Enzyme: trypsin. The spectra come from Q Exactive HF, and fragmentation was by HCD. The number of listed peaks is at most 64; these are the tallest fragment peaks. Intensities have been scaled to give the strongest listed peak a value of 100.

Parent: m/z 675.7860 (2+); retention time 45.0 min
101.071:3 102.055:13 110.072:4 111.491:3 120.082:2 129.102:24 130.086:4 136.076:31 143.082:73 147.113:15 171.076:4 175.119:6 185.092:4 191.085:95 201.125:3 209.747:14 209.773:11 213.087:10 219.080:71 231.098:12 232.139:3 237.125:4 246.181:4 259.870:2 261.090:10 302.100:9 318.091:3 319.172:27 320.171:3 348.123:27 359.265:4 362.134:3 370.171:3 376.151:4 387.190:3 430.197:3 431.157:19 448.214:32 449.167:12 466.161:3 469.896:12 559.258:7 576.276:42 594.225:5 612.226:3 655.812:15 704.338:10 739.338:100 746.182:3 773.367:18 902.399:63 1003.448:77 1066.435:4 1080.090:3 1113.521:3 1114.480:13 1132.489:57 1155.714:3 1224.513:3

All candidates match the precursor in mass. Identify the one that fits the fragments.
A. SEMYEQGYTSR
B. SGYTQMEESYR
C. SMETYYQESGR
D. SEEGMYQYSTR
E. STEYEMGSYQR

Best fit: C
Number of matched b and y ions: 3 for A, 1 for B, 14 for C, 1 for D and 1 for E.

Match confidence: secure, 99%
Explained peaks:
- 101.071: imm(Q)
- 102.055: imm(E)
- 136.076: imm(Y)
- 175.119: y1
- 191.085: a2
- 213.087: ET-18 internal
- 219.080: b2
- 231.098: ET internal
- 232.139: y2
- 261.090: ME internal
- 319.172: y3
- 348.123: b3
- 370.171: y6(2+)
- 430.197: y4-18
- 431.157: b4-18
- 448.214: y4
- 449.167: b4
- 576.276: y5
- 594.225: b5-18
- 612.226: b5
- 739.338: y6
- 902.399: y7
- 1003.448: y8
- 1114.480: y9-18
- 1132.489: y9